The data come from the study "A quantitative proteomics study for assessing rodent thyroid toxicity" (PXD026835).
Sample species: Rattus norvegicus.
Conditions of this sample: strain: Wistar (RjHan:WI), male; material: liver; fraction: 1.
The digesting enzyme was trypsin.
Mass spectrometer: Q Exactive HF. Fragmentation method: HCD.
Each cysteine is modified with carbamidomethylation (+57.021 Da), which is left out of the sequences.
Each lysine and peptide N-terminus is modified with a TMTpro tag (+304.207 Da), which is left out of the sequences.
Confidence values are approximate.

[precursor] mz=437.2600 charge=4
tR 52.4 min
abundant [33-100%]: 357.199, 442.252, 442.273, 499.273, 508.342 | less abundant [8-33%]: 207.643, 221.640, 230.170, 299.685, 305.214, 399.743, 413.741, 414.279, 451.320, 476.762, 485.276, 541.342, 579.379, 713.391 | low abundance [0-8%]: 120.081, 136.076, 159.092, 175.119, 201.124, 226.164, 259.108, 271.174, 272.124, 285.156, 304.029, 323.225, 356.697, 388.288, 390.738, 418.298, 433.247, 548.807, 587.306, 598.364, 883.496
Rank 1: HVGDLGNVAAGK
Chance of being right: 0.99
Next best: none
Modifications: only the fixed ones | Elemental formula: C64[13C]14H130N18[15N]4O22 | Share of listed intensity explained: 79% | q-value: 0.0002 | Precursor neutral mass: 1745.011 Da | Order not fixed by the main ion series: none
Assignments:
| m/z | ion |
|---|---|
| 221.64 | b1(2+) |
| 226.16 | y1(2+) |
| 271.17 | b2(2+) |
| 272.12 | int(VGD) |
| 285.16 | int(LGN) |
| 299.69 | b3(2+) |
| 305.21 | cleaved tag |
| 357.20 | b4(2+) |
| 413.74 | b5(2+) |
| 414.28 | a1 |
| 433.25 | b6-18(2+) |
| 442.25 | b6(2+) |
| 442.27 | b1 |
| 451.32 | y1 |
| 499.27 | b7(2+) |
| 508.34 | y2 |
| 541.34 | b2 |
| 548.81 | b8(2+) |
| 579.38 | y3 |
| 598.36 | b3 |
| 713.39 | b4 |
| 883.50 | b6 |